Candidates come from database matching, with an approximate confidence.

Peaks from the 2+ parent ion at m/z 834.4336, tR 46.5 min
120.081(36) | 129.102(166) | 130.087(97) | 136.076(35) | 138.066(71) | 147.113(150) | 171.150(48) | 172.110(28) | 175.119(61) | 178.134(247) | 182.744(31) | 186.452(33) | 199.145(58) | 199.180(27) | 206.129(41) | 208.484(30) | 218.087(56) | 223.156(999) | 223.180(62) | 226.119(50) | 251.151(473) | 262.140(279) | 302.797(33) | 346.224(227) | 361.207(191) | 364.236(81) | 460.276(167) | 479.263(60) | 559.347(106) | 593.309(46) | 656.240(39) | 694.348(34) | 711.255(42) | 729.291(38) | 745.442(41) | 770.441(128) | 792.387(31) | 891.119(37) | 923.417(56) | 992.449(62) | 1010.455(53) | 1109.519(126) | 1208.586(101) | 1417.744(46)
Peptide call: HIIDNTNDSVVVVDK
Confidence: 0.99
Alternative assignments: none found
Precursor mass error: +0.0 ppm; Share of listed intensity explained: 76%; Backbone bonds with an ion: 12 of 14; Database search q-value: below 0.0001; Source protein: dTDP-glucose 4,6-dehydratase (rffG, B4F1W1); Precursor neutral mass: 1666.853 Da; Residues the ladder does not order: H1-I2, N7-D8
Peaks accounted for:
129.10 → y1-H2O
130.09 → y1-NH3
147.11 → y1
171.15 → int(VV-CO)
199.15 → int(VV)
223.16 → a2
251.15 → b2
262.14 → y2
346.22 → b3-H2O
361.21 → y3
364.24 → b3
460.28 → y4
479.26 → b4
559.35 → y5
593.31 → b5
694.35 → b6
745.44 → y7
923.42 → b8
992.45 → b9-H2O
1010.46 → b9
1109.52 → b10
1208.59 → b11
1417.74 → y13

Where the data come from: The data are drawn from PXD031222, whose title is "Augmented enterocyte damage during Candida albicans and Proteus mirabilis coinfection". The study covers Candida albicans and Proteus mirabilis HI4320. Recorded for this sample: strain: HI4320; medium: KBM cell culture medium; treatment: none (unconditioned medium); time: 5 h. Protein digestion was performed with trypsin. The measurements were made on Q Exactive HF.